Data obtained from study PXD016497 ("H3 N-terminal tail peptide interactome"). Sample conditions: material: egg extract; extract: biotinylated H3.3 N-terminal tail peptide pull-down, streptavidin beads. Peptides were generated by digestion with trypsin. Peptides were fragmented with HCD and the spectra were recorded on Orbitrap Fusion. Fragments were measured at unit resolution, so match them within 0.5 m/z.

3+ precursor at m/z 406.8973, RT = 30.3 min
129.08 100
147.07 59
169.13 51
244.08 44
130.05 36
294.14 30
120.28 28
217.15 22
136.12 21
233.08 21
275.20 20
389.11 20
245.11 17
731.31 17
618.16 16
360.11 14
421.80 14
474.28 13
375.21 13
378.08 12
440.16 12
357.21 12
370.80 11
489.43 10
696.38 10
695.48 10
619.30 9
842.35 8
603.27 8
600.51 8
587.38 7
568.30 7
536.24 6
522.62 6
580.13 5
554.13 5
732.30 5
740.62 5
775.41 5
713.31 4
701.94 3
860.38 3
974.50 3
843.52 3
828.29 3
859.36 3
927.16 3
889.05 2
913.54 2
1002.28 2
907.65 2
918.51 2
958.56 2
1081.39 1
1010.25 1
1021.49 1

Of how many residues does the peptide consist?
10 residues.

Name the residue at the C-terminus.
The residue is lysine (K).

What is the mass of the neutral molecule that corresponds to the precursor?
First m/z − 1.00728, then × 3: 1217.670 Da.

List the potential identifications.
* LMDQLETLKK (prob. 99%)

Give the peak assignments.
y(1) 147.07, y(2) 275.20, y(4) 489.43, y(6) 731.31, y(7) 859.36, y(8) 974.50, b(3) 360.11, y(1)-H2O 129.08, b(6)-NH3 713.31, a(2) 217.15, y(6) 13C 732.30